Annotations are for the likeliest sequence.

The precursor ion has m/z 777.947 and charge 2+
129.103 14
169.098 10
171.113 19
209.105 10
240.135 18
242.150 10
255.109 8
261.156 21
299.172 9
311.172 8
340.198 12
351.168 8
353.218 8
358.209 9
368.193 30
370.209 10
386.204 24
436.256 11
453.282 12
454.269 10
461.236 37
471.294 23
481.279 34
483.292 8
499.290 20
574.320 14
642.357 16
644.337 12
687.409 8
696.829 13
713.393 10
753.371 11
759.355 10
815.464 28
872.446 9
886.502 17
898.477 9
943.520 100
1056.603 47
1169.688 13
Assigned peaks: 261.16 -> y2 +NK | 461.24 -> y4 +AE | 574.32 -> y5 +I | 687.41 -> y6 +L | 815.46 -> y8 +GA | 886.50 -> y9 +A | 943.52 -> y10 +G | 1056.60 -> y11 +I | 1169.69 -> y12 +L | 171.11 -> b2 +IG | 242.15 -> b3 +A | 299.17 -> b4 +G | 386.20 -> b5 +S | 499.29 -> b6 +L | 129.10 -> y1-H2O | 368.19 -> b5-H2O | 481.28 -> b6-H2O | 358.21 -> a5 | 471.29 -> a6
Possible sequences:
#1 IGAGSLIGAGALIAENK | 99%
Chemical formula: C68H119N19O22; Theoretical neutral mass: 1553.8777 Da; Share of listed intensity explained: 68%; Bonds covered: 12 of 16; Source protein: Transferase hexapeptide protein (Pden_3937, A1B909); Position in protein: 108-124; Order not shown by the fragments: I1-G2, G10-A11, A14-E15, N16-K17

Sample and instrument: In terms of species, the sample is from Paracoccus denitrificans PD1222. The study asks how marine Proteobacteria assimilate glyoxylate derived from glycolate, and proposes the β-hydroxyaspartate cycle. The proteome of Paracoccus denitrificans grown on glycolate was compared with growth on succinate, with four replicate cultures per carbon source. Sample details: strain: PD1222; material: cells; time: mid-exponential phase; extract: SDS lysate, tryptic peptides (SP3). The sample was digested using trypsin. The data come from Q Exactive.